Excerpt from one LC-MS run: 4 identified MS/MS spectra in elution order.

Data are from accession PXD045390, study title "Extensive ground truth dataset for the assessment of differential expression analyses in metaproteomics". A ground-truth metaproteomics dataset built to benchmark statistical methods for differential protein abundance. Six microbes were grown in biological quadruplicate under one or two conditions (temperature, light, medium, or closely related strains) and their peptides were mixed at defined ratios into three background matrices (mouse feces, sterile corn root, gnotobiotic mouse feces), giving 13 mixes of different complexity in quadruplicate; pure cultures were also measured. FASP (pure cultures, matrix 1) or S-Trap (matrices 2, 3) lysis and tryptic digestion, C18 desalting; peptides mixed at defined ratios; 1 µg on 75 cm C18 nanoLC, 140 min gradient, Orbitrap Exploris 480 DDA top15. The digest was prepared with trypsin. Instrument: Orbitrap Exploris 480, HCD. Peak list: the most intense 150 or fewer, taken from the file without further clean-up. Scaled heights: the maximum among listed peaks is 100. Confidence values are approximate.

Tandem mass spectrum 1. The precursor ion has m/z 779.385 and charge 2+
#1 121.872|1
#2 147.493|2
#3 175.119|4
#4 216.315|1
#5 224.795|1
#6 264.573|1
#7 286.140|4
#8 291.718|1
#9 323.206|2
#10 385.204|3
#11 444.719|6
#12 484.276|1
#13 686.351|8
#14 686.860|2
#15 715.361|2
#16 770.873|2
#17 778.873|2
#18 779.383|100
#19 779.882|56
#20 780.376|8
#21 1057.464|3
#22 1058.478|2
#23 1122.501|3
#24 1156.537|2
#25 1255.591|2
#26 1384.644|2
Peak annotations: 175.119 y1, 444.719 y7^2+, 686.351 y12^2+, 286.140 b3, 385.204 b4, 484.276 b5, 1255.591 b12, 1057.464 y9-NH3, 1156.537 y10-NH3, 770.873 prec-NH3^2+, 779.383 prec^2+, 779.882 prec^2+ isotope, 780.376 prec^2+ 2nd isotope
Suggested sequence: ADVVVADERENGQR
Confidence: 0.99
Not ruled out: none
Elemental formula: C62H104N22O25
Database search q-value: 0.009

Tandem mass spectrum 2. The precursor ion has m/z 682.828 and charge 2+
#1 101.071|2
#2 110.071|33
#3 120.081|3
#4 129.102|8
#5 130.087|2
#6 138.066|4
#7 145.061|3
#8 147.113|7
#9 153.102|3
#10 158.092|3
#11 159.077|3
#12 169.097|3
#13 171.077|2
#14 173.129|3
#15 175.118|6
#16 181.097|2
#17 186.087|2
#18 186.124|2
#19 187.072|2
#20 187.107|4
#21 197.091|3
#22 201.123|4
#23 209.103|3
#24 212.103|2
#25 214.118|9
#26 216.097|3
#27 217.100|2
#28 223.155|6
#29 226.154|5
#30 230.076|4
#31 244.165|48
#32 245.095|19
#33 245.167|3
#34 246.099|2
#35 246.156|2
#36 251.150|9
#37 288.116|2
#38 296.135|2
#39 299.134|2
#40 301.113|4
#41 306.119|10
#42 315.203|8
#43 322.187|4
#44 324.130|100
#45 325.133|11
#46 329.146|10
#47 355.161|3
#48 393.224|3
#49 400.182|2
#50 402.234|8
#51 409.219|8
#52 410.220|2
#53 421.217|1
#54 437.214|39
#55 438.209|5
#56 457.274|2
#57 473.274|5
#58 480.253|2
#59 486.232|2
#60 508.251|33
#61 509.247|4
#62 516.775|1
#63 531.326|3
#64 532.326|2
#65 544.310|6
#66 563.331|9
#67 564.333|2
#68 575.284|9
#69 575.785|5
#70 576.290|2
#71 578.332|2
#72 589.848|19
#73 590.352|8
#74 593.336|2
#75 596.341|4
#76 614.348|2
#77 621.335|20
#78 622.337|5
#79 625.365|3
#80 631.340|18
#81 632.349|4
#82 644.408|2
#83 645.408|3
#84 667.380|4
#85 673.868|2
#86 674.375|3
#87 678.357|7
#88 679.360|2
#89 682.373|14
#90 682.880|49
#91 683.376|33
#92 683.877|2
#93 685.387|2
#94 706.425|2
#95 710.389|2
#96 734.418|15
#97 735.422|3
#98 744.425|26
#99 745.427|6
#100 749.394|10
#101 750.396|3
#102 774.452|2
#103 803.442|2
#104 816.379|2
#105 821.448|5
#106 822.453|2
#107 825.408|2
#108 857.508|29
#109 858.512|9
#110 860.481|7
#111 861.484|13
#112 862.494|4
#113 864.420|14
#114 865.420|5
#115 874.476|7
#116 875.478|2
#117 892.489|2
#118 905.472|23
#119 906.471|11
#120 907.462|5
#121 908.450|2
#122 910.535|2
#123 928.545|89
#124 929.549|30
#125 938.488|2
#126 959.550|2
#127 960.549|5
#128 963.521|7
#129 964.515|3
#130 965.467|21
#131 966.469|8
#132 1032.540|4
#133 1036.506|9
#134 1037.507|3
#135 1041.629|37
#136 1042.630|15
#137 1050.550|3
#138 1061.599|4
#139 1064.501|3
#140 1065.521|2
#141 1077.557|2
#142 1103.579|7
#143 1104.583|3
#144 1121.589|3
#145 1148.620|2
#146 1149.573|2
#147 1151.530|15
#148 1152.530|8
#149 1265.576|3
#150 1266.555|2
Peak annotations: 175.118 y1, 246.156 y2, 393.224 y3, 563.331 y5, 678.357 y6, 749.394 y7, 864.420 y8, 965.467 y9, 1036.506 y10, 1151.530 y11, 1265.576 y12, 214.118 b2, 329.146 b3, 400.182 b4, 158.092 y1-NH3, 197.091 b2-NH3, 186.124 a2, 120.081 immonium F, 564.333 y5 isotope, 679.360 y6 isotope, 750.396 y7 isotope, 865.420 y8 isotope, 966.469 y9 isotope, 1037.507 y10 isotope, 1152.530 y11 isotope
Suggested sequence: VNDATDADGLFAR
Confidence: 0.90
Not ruled out: none
Elemental formula: C57H89N17O22
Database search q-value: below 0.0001
Looks chimeric with: DAHIALLSAASAPK, 2+, precursor 682.88. Ions: 147.113 y1, 187.072 b2, 244.165 y2, 315.203 y3, 324.130 b3, 402.234 y4, 437.214 b4, 473.274 y5, 508.251 b5, 544.310 y6, 621.335 b6, 631.340 y7, 734.418 b7, 744.425 y8, 821.448 b8, 857.508 y9, 892.489 b9, 928.545 y10, 963.521 b10, 1041.629 y11, 1050.550 b11, 1121.589 b12

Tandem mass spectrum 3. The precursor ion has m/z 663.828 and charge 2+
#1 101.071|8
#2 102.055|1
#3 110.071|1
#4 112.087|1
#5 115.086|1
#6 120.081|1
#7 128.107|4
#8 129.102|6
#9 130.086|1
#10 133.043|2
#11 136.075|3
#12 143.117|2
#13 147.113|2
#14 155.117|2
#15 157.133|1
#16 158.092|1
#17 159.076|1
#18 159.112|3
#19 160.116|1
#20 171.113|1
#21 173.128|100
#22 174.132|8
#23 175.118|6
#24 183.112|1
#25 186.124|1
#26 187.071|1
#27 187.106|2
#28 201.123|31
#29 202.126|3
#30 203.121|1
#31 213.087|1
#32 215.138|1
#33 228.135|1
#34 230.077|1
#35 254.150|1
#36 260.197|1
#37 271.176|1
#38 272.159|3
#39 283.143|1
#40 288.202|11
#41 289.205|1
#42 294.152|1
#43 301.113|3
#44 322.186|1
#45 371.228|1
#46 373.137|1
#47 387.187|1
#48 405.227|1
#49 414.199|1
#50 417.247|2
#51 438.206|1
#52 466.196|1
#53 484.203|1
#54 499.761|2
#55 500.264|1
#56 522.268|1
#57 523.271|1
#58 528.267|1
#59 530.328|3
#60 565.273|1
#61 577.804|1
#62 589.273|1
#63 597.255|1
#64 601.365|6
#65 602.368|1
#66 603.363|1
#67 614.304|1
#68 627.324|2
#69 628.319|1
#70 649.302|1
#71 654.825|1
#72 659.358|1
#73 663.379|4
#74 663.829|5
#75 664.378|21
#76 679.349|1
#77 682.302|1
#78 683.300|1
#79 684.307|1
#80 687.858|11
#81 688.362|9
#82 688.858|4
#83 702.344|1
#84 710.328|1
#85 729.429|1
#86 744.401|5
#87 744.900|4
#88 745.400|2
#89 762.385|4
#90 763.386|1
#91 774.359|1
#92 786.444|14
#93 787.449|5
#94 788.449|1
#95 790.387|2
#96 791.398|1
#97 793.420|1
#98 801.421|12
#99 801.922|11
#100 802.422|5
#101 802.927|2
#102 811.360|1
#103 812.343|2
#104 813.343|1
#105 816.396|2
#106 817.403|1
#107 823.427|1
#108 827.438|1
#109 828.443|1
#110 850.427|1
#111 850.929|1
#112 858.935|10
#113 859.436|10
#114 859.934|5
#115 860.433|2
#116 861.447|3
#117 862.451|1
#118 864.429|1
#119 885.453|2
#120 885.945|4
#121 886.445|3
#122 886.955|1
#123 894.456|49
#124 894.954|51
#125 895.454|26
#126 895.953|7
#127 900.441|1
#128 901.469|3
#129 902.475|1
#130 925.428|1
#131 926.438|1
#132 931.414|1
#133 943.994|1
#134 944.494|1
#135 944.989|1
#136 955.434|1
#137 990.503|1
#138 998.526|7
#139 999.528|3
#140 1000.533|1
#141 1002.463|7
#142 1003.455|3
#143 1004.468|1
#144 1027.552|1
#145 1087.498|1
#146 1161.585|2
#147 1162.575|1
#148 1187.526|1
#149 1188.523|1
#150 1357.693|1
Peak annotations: 175.118 y1, 405.227 y3, 649.302 y5, 762.385 y6, 861.447 y7, 998.526 y8, 499.761 y8^2+, 528.267 y9^2+, 577.804 y10^2+, 466.196 b5, 565.273 b6, 283.143 b6^2+, 158.092 y1-NH3, 654.825 prec-H2O^2+, 663.829 prec^2+, 102.055 immonium E, 110.071 immonium H, 112.087 immonium R-NH3, 500.264 y8^2+ isotope, 763.386 y6 isotope, 862.451 y7 isotope, 999.528 y8 isotope, 1000.533 y8 2nd isotope
Suggested sequence: GDVGHVLEDMVR
Confidence: 0.90
Not ruled out: none
Elemental formula: C55H91N17O19S
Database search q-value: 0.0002
Looks chimeric with: TVADNLGRYPDGQAIELR, 3+, precursor 663.34. Ions: 201.123 b2, 272.159 b3, 288.202 y2, 387.187 b4, 417.247 y3, 530.328 y4, 601.365 y5, 729.429 y6, 786.444 y7, 827.438 b8, 901.469 y8, 990.503 b9, 1161.585 y10

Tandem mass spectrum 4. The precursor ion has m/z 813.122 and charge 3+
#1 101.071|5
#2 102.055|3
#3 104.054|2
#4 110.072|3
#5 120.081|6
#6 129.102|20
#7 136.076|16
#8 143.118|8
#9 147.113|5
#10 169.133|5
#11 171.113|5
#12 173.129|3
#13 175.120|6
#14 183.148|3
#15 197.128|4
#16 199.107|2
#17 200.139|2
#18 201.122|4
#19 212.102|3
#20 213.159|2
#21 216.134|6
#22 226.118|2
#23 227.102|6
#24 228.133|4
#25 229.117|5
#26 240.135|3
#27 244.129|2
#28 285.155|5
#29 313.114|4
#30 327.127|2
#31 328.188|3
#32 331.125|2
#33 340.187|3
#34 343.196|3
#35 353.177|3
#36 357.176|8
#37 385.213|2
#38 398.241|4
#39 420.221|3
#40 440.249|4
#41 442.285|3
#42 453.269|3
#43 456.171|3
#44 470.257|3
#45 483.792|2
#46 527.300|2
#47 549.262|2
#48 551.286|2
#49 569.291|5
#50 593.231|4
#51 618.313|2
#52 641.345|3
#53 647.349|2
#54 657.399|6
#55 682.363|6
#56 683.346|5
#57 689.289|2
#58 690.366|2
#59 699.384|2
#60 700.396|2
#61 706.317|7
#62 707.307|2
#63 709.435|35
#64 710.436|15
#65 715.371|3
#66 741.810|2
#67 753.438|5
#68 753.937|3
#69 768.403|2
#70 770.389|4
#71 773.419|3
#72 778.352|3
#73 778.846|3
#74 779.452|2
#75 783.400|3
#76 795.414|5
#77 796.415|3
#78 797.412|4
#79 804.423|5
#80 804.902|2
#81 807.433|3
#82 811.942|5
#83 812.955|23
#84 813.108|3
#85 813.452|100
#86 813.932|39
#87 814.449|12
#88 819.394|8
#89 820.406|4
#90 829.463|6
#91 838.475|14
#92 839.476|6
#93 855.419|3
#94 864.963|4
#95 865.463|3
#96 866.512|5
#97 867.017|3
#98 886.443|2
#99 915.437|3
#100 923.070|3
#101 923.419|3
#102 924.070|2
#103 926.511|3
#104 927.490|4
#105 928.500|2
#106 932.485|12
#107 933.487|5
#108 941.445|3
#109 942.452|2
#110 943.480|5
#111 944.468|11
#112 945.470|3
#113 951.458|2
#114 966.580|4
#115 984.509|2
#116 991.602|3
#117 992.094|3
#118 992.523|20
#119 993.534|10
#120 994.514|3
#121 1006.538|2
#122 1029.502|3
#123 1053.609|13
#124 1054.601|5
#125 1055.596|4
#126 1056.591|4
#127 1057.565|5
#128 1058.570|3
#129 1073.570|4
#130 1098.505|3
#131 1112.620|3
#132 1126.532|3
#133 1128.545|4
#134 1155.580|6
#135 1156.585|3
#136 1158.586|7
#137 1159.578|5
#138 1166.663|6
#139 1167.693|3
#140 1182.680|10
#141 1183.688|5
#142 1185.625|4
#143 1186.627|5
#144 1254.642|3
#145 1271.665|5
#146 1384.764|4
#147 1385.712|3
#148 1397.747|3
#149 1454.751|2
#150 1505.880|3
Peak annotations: 175.120 y1, 442.285 y4, 709.435 y7, 838.475 y8, 966.580 y9, 483.792 y9^2+, 1053.609 y10, 527.300 y10^2+, 1505.880 y14, 753.438 y14^2+, 866.512 y16^2+, 923.070 y17^2+, 991.602 y18^2+, 212.102 b2, 327.127 b3, 456.171 b4, 593.231 b5, 706.317 b6, 819.394 b7, 932.485 b8, 1158.586 b10, 1271.665 b11, 1384.764 b12, 864.963 b15^2+, 689.289 b6-NH3, 1254.642 b11-NH3, 1454.751 b13-NH3, 1073.570 b20-H2O^2+, 807.433 prec-NH3^3+, 226.118 GPA internal, 340.187 LPE internal, 453.269 ILPE internal, 102.055 immonium E, 110.072 immonium H, 710.436 y7 isotope, 753.937 y14^2+ isotope, 839.476 y8 isotope, 865.463 b15^2+ isotope, 867.017 y16^2+ isotope, 933.487 b8 isotope
Suggested sequence: NPDEHIILPEIISKEPLGPAVR
Confidence: 0.99
Not ruled out: none
Elemental formula: C110H181N29O33
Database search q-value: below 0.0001
Protein's organism: Rhizobium johnstonii